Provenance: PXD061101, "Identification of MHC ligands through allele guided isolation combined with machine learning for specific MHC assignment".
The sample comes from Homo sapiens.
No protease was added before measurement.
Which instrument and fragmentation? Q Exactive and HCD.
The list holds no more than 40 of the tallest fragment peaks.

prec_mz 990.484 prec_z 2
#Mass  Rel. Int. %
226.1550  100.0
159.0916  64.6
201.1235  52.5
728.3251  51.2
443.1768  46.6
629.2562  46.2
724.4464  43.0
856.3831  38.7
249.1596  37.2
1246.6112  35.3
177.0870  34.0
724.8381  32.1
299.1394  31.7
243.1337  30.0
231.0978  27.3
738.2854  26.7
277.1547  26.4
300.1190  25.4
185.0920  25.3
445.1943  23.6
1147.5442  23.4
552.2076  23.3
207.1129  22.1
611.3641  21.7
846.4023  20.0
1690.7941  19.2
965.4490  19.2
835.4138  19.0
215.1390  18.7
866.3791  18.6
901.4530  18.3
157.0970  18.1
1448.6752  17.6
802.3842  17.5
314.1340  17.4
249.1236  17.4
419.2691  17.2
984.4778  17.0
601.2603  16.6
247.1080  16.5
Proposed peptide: PSEEWVQKYVSDLELSA, confident
Mods: none
Molecular formula: C89H134N20O31
Cleavages seen: 12 of 16
Observed mass: 1978.953 Da
Identified fragments: 157.0970 [a2] | 159.0916 [W immonium] | 177.0870 [y2] | 185.0920 [b2] | 201.1235 [int(LS)] | 215.1390 [int(LE-CO)] | 243.1337 [int(LE)] | 314.1340 [b3] | 443.1768 [b4] | 445.1943 [int(SDLE)] | 601.2603 [a5] | 629.2562 [b5] | 724.8381 [b12²⁺] | 728.3251 [b6] | 856.3831 [b7] | 984.4778 [b8] | 1147.5442 [b9] | 1246.6112 [b10] | 1448.6752 [b12] | 1690.7941 [b14]